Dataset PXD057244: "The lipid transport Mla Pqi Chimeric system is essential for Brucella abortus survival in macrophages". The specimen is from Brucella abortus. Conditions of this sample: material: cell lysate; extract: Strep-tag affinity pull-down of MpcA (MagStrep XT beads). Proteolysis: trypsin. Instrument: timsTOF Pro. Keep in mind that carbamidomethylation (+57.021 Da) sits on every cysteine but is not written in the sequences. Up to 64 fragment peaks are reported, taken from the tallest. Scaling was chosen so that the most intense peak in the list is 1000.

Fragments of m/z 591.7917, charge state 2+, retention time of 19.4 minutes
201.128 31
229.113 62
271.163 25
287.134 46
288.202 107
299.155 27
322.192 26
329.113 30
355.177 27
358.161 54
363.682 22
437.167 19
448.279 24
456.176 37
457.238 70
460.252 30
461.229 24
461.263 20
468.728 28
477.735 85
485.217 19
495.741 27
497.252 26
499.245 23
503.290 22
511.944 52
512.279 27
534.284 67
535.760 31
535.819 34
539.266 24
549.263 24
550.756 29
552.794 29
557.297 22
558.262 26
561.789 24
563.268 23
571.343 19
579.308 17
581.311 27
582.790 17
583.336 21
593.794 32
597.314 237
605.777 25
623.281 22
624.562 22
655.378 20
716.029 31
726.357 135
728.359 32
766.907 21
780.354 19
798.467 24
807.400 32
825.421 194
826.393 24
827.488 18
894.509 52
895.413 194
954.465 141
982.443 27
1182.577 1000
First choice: DIEVEHGDLR (near certain, 99%)
Chemical formula: C49H79N15O19
Theoretical neutral mass: 1181.5677 Da
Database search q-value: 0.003
Protein: Biotin carboxyl carrier protein of acetyl-CoA carboxylase (accB, Q57DK2)
Observed mass: 1181.569 Da
Peptide ends: one end was not made by the enzyme
Order taken from the database: L9-R10
Annotated peaks: 288.202 is y2, 299.155 is y5(2+), 358.161 is b3, 363.682 is y6(2+), 457.238 is b4, 460.252 is y4, 468.728 is y8-H2O(2+), 477.735 is y8(2+), 534.284 is y9(2+), 579.308 is y5-H2O, 582.790 is precursor-H2O(2+), 597.314 is y5, 726.357 is y6, 780.354 is b7, 807.400 is y7-H2O, 825.421 is y7, 954.465 is y8, 1182.577 is precursor